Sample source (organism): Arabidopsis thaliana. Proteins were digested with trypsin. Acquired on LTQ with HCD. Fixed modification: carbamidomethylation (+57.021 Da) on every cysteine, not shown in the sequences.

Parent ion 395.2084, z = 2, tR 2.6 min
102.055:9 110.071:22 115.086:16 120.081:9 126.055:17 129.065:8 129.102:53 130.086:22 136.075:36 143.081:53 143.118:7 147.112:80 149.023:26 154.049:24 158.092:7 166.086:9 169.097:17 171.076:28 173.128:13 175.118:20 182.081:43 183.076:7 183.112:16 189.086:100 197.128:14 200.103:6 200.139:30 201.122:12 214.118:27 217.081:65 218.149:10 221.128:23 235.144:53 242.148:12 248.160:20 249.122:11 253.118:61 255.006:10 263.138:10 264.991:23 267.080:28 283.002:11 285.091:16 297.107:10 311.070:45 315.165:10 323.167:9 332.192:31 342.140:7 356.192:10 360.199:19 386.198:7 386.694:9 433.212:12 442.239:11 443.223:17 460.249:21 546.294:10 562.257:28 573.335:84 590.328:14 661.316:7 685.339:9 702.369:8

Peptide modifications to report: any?
No reportable modification.

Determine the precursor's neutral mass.
From (m/z − 1.00728) × 2 we get 788.402 Da.

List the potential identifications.
SELQNAK 0.90; else SEIQNAK 0.05
The I/L forms fit the peaks equally well.

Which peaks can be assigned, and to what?
102.055 imm. E, 129.102 y1-H2O, 130.086 y1-NH3, 147.112 y1, 189.086 a2, 200.139 y2-H2O, 201.122 y2-NH3, 217.081 b2, 218.149 y2, 315.165 y3-NH3, 332.192 y3, 356.192 LQN internal, 386.198 prec-H2O²⁺, 386.694 prec-NH3²⁺, 442.239 y4-H2O, 443.223 y4-NH3, 460.249 y4, 573.335 y5, 685.339 y6-NH3, 702.369 y6

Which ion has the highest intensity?
m/z 189.086: a2, the first 2 residues (SE), charge 1+, minus CO.